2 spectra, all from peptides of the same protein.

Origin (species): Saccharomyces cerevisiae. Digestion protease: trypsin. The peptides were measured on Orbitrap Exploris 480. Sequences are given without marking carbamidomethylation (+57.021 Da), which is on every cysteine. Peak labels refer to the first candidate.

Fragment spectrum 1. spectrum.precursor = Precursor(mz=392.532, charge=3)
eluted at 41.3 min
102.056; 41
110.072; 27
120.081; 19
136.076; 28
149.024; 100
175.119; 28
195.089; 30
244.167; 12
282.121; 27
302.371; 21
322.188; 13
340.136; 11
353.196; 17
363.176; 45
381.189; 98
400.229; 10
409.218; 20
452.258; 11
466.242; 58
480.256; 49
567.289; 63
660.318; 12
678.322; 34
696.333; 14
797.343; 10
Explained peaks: [(175.12, "y1 +R"), (322.19, "y2 +F"), (409.22, "y3 +S"), (466.24, "y4 +G"), (567.29, "y5 +T"), (696.33, "y6 +E"), (195.09, "b2 +HG"), (282.12, "b3 +S"), (381.19, "b4 +V"), (480.26, "b5 +V"), (678.32, "y6-H2O"), (363.18, "b4-H2O"), (353.20, "a4"), (102.06, "E immonium"), (110.07, "H immonium"), (120.08, "F immonium")]
Suggested sequence: HGSVVETGSFR
Confidence: 99%
Next best: nothing close

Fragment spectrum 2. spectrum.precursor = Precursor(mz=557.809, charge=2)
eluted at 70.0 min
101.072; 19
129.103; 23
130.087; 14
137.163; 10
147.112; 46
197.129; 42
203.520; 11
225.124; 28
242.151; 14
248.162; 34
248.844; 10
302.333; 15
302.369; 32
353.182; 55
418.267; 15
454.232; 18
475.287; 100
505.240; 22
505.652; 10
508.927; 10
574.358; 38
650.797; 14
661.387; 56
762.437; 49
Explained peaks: [(147.11, "y1 +K"), (248.16, "y2 +T"), (418.27, "y4 +GL"), (475.29, "y5 +G"), (574.36, "y6 +V"), (661.39, "y7 +S"), (762.44, "y8 +T"), (225.12, "b2 +(-17.03)-QL"), (353.18, "b3 +Q"), (454.23, "b4 +T"), (129.10, "y1-H2O"), (130.09, "y1-NH3"), (197.13, "a2"), (242.15, "int. LQ"), (101.07, "Q immonium")]
Suggested sequence: (-17.03)-QLQTSVGGLTK
Confidence: 99%
Next best: nothing close

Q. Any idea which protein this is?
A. ATP-dependent permease MDL1, mitochondrial (MDL1, P33310).

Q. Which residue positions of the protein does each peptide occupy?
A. QLQTSVGGLTK (283-293), HGSVVETGSFR (648-658).

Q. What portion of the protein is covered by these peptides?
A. 22 of 695 residues; coverage 3%.